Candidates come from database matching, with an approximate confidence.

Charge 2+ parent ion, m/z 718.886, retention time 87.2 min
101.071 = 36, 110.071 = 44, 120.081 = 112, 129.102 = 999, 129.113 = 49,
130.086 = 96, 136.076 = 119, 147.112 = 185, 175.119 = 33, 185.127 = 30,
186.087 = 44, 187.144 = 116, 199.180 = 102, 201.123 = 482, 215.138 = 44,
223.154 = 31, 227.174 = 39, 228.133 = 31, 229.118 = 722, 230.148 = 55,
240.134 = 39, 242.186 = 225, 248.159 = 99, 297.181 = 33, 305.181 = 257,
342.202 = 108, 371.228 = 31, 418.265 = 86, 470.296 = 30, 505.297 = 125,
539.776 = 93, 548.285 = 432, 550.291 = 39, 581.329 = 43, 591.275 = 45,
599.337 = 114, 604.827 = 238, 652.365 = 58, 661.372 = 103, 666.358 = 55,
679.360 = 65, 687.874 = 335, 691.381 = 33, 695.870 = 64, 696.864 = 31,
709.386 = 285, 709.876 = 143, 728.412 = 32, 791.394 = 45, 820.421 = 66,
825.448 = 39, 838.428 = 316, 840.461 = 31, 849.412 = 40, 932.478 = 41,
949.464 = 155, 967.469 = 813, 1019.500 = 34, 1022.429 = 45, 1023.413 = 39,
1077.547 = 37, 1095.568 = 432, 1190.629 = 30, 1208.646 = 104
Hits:
* DLLKEEGFSLGTK | 99%
Modified residues: none
Calculated monoisotopic mass: 1435.7559 Da
Explained intensity: 82%
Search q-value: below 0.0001
Protein: Stage V sporulation protein AD (BATR1942_09985, A0ABM5LYG5)
Organism: Bacillus atrophaeus
Neutral mass: 1435.757 Da
Order not fixed by the main ion series: none
Assignments: 147.112: y1 +K | 248.159: y2 +T | 305.181: y3 +G | 418.265: y4 +L | 505.297: y5 +S | 652.365: y6 +F | 709.386: y7 +G | 838.428: y8 +E | 967.469: y9 +E | 1095.568: y10 +K | 548.285: y10^2+ | 1208.646: y11 +L | 604.827: y11^2+ | 661.372: y12^2+ +L | 229.118: b2 +DL | 342.202: b3 +L | 470.296: b4 +K | 599.337: b5 +E | 932.478: b8 +EGF | 1019.500: b9 +S | 129.102: y1-H2O | 130.086: y1-NH3 | 230.148: y2-H2O | 691.381: y7-H2O | 820.421: y8-H2O | 949.464: y9-H2O | 1077.547: y10-H2O | 539.776: y10-NH3^2+ | 1190.629: y11-H2O | 581.329: b5-H2O | 201.123: a2 | 709.876: precursor-H2O^2+ | 199.180: internal LL-CO | 227.174: internal LL | 242.186: internal LK | 371.228: internal LKE | 120.081: F immonium

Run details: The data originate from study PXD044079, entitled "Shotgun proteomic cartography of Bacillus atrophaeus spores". This one is from Bacillus atrophaeus ATCC 9372. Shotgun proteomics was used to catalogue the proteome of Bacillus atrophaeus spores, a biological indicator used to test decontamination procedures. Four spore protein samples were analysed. Protease: trypsin. Acquisition was done on Q Exactive HF.